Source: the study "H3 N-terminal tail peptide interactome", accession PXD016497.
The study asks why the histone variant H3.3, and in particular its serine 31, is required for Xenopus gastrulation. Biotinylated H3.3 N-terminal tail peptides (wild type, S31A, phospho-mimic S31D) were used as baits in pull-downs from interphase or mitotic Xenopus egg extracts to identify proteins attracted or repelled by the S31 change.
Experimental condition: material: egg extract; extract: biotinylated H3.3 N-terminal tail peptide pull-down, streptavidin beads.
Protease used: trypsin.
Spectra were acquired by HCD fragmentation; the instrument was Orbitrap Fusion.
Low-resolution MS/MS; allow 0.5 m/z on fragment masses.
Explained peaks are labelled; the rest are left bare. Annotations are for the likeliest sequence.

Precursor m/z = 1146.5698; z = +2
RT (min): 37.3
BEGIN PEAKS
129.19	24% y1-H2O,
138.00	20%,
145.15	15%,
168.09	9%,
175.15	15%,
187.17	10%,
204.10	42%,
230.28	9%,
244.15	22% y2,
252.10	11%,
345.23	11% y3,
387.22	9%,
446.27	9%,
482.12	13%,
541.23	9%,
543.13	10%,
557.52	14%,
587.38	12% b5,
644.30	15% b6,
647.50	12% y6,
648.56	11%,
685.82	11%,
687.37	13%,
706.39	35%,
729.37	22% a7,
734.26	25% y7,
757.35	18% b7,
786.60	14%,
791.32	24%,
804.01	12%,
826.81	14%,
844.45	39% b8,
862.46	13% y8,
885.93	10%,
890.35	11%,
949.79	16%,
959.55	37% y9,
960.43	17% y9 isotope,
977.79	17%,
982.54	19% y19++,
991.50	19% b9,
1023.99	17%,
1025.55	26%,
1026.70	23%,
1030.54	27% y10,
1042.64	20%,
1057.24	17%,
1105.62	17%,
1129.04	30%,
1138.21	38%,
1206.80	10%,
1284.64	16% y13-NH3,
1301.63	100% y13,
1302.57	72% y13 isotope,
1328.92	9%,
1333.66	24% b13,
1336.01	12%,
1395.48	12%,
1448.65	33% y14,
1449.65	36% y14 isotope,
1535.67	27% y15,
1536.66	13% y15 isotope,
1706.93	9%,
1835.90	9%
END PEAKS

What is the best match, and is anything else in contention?
SLKEEGISFPSSAPQSTSNTPK
Confidence in the match: 99%